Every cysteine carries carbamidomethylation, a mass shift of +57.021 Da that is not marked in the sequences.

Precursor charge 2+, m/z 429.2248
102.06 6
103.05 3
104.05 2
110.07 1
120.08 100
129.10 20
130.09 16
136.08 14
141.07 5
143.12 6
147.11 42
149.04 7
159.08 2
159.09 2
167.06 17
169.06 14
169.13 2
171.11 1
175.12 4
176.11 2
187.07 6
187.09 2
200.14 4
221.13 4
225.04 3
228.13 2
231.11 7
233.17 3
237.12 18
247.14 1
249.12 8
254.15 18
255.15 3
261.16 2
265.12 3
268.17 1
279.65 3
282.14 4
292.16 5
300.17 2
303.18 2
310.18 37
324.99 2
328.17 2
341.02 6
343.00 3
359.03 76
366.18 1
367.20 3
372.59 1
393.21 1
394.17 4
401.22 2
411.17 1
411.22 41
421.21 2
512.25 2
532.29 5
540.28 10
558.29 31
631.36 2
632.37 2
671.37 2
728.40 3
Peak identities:
| m/z | ion |
|---|---|
| 120.08 | imm. F |
| 147.11 | y1 |
| 411.22 | y3 |
| 310.18 | y2 |
| 558.29 | y4 |
| 129.10 | y1-H2O |
| 237.12 | TY-CO internal |
| 130.09 | y1-NH3 |
| 136.08 | imm. Y |
| 169.06 | b2-H2O |
| 540.28 | y4-H2O |
| 249.12 | FT internal |
| 231.11 | FT-H2O internal |
| 143.12 | GI-CO internal |
| 102.06 | a1 |
| 187.07 | b2 |
| 292.16 | y2-H2O |
| 221.13 | FT-CO internal |
| 282.14 | b3-H2O |
| 279.65 | y4++ |
| 265.12 | TY internal |
| 233.17 | IF-CO internal |
| 728.40 | y6 |
| 671.37 | y5 |
| 261.16 | IF internal |
| 159.08 | a2 |
| 393.21 | y3-H2O |
| 171.11 | GI internal |
Best match: EGIFTYK
Probability correct: 0.99
Close rivals: none
PTMs: none; Molecular formula: C41H60N8O12; Precursor mass error: +2.3 ppm; Share of listed intensity explained: 68%; Cleavages seen: 6 of 6; Source protein: Uncharacterized protein (CHLRE_03g200700v5, A0A2K3DZF0); Residues: 36-42; Protein's organism: Chlamydomonas reinhardtii; Neutral mass: 856.435 Da

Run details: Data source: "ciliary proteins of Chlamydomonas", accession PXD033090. Source organism: Chlamydomonas reinhardtii. The sample: strain: 21gr (CC-1690, mt+); genotype: wild type; material: cilia. Enzyme: trypsin. MS2 spectra: HCD, acquired on Q Exactive HF.